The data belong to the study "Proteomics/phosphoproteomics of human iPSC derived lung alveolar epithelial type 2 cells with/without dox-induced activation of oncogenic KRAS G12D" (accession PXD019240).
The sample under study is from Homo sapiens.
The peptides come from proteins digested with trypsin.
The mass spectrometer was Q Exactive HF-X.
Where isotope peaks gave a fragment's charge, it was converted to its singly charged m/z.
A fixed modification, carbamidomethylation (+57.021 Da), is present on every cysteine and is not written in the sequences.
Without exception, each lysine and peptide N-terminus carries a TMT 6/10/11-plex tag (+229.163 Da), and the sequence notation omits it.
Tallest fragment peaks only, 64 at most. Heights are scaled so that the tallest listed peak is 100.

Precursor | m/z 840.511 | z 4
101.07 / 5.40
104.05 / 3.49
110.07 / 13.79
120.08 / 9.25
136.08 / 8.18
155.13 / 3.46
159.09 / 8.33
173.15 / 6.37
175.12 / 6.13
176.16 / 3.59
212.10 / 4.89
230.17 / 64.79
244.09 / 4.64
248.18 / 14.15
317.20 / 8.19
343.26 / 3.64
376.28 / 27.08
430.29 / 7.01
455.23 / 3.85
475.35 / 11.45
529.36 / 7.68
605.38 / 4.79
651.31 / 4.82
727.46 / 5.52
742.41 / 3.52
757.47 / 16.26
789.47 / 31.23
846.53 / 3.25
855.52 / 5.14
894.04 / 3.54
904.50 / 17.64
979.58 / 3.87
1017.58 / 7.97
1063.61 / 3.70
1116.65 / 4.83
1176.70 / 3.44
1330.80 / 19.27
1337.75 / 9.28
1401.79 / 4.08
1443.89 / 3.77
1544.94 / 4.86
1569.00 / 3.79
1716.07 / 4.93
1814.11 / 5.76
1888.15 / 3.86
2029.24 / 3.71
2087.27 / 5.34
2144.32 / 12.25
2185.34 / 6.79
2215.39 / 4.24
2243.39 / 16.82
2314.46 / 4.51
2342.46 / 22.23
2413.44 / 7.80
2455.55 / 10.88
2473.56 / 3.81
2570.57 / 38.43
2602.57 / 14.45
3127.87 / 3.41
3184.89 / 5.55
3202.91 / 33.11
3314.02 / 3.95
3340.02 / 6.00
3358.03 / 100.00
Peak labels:
376.28 → y1 +K
475.35 → y2 +V
789.47 → y5 +GQE
904.50 → y6 +N[Deamidated]
1017.58 → y7 +I
1116.65 → y8 +V
2029.24 → y14
2602.57 → y17 +TKD
317.20 → b1 +S
430.29 → b2 +L
529.36 → b3 +V
757.47 → b5 +LD
1330.80 → b8 +TKD
1443.89 → b9 +L
1544.94 → b10 +T
894.04 → b12²⁺ +IE
2144.32 → b13 +K
2243.39 → b14 +V
2342.46 → b15 +V
2455.55 → b16 +I
2570.57 → b17 +N[Deamidated]
2215.39 → a14
2314.46 → a15
101.07 → immonium Q
230.17 → whole tag
Potential peptides:
  SLVLDTKDLTIEKVVIN[Deamidated]GQEVK (confidence 99%)
Modified residues: deamidation on N17
Bond coverage: 15 of 21
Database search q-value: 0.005
Taxon: Homo sapiens
Measured neutral mass: 3358.015 Da
Stretches of unproven order: L4-D5, T6-D8, I11-E12, G18-E20